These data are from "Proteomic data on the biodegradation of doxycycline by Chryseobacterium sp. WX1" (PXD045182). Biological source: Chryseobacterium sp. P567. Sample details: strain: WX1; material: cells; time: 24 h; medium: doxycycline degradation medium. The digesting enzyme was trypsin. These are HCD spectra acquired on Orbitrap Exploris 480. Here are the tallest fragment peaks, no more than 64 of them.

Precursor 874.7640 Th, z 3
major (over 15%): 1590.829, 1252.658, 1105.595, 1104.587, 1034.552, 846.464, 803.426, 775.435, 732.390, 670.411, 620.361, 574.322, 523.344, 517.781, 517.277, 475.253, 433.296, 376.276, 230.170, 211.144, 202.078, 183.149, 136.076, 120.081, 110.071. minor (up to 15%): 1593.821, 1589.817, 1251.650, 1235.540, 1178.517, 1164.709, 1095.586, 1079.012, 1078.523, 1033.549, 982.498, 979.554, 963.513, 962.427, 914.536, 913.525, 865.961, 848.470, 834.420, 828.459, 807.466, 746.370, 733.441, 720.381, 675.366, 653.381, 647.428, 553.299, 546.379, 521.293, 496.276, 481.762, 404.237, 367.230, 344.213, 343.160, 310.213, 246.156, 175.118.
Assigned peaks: 376.28 is y1, 523.34 is y2, 670.41 is y3, 807.47 is y4, 404.24 is y4++, 979.55 is y6, 746.37 is b4, 1178.52 is b8, 1235.54 is b9, 653.38 is y3-NH3, 110.07 is H immonium, 120.08 is F immonium, 230.17 is intact tag
Call: (tmt)-LC(cam)QDESTDGFNFTAHFFK(tmt)
Assignment confidence: 99%
Chemical formula: C113[13C]8H174N26[15N]2O35S | Calculated monoisotopic mass: 2621.2626 Da | Precursor mass error: +2.9 ppm | Bond coverage: 8 of 17 | Source protein: GNAT family N-acetyltransferase (EU348_10545, A0A411DMJ9) | Location: 382-399 | Measured neutral mass: 2621.270 Da | Residues the ladder does not order: L1-D4, E5-D8, F10-F12, T13-A14